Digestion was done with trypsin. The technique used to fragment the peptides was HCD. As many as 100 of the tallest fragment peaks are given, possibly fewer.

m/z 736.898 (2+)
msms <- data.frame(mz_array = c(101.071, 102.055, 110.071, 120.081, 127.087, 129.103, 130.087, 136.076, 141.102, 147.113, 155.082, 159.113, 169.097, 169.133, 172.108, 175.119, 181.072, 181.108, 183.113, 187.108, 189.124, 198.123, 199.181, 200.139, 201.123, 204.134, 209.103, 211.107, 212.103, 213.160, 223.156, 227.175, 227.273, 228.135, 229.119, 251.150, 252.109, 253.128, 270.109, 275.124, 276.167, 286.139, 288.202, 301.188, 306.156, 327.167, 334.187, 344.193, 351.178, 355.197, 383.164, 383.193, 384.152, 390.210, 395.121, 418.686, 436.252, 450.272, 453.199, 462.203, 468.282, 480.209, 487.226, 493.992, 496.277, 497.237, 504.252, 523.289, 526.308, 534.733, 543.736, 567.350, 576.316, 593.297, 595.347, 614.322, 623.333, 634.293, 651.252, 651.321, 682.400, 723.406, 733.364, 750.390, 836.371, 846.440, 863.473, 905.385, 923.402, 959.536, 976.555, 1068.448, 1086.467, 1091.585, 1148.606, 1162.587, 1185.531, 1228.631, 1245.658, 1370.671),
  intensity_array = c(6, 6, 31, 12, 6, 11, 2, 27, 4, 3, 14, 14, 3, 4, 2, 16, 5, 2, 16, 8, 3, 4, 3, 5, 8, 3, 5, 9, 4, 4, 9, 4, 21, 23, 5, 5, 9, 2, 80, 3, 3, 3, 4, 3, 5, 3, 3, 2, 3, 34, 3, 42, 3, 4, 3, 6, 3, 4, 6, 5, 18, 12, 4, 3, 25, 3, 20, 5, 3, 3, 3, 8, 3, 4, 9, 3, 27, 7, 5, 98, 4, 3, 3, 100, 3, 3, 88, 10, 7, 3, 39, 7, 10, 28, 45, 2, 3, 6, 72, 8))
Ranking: {"LNPGDLLVFNNTR": 0.99}
Modifications: none | Chemical formula: C65H105N19O20 | Explained intensity: 68% | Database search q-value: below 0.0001 | Measured neutral mass: 1471.781 Da | Residues whose order the peaks leave open: L1-N2
Fragment matches: y6 750.390, y5 651.321, y7 863.473, int. PGD 270.109, y11 1245.658, y10 1148.606, int. PGDL 383.193, y8 976.555, y9 1091.585, y11^2 623.333, int. PGDLL 496.277, b2 228.135, y4 504.252, y1 175.119, int. PG 155.082, imm F 120.081, b5-17 480.209, b2-17 211.107, int. PGDLLV 595.347, int. DL-28 201.123, y5-17 634.293, int. PG-28 127.087, y11-17 1228.631, int. DL 229.119, a2 200.139, y4-17 487.226, int. LL 227.175, int. NP 212.103, b6-17 593.297, int. LV 213.160, y3 390.210, y6-17 733.364, int. NPGD 384.152, y2 276.167, b7 723.406, y8-17 959.536, int. GDL 286.139, y7-17 846.440, int. LL-28 199.181, y11-18^2 614.322, b5 497.237